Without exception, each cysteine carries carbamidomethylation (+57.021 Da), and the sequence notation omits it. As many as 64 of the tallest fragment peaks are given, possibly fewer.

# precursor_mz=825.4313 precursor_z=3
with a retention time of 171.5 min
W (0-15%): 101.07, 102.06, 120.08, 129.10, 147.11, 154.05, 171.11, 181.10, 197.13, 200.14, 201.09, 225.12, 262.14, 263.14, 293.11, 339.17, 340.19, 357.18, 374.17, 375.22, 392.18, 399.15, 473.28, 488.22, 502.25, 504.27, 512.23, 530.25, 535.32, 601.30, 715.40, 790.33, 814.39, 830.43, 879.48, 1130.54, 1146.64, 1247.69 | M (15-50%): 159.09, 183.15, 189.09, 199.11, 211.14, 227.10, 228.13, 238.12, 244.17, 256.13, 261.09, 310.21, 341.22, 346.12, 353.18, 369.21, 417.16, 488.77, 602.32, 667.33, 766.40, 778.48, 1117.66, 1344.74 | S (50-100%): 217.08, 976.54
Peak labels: [(102.06, "E immonium"), (129.10, "y1-H2O"), (147.11, "y1"), (171.11, "GI internal"), (181.10, "PT-H2O internal"), (183.15, "LP-CO internal"), (189.09, "a2"), (199.11, "PT internal"), (200.14, "LN-CO internal"), (201.09, "EA internal"), (211.14, "LP internal"), (217.08, "b2"), (228.13, "LN internal"), (238.12, "PTG-H2O internal"), (256.13, "PTG internal"), (261.09, "ME internal"), (262.14, "y2"), (263.14, "VY internal"), (293.11, "YE internal"), (310.21, "PIV internal"), (339.17, "ELN-H2O internal"), (341.22, "LNL internal"), (346.12, "b3"), (357.18, "ELN internal"), (369.21, "LPTG internal"), (374.17, "IME internal"), (375.22, "y3"), (392.18, "VYE internal"), (399.15, "b4-H2O"), (417.16, "b4"), (473.28, "PIVY internal"), (488.22, "MELN internal"), (488.77, "y8^2"), (502.25, "a5"), (504.27, "y4"), (512.23, "b5-H2O"), (530.25, "b5"), (602.32, "PIVYE internal"), (667.33, "y5"), (715.40, "PIVYEL internal"), (766.40, "y6"), (790.33, "b7"), (879.48, "y7"), (976.54, "y8"), (1130.54, "b10"), (1146.64, "y10"), (1247.69, "y11"), (1344.74, "y12")]
Call: SEEAIMELNLPTGIPIVYELDK
How sure: 0.99
Competing matches: none found
Mods: none
Elemental formula: C111H180N24O37S
Precursor error: +2.4 ppm
Explained intensity: 81%
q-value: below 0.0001

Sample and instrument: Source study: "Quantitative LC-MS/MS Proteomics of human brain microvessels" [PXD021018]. Sample origin: Homo sapiens. Label-free quantitative proteomics of microvessels isolated from human brain samples to measure drug-metabolizing enzymes, transporters and other proteins for use in physiologically based pharmacokinetic models. The samples are individual donor brains. Recorded for this sample: material: brain microvessels; extract: tryptic peptides (FASP). The digesting enzyme was trypsin. Data were collected with HCD fragmentation on Q Exactive HF.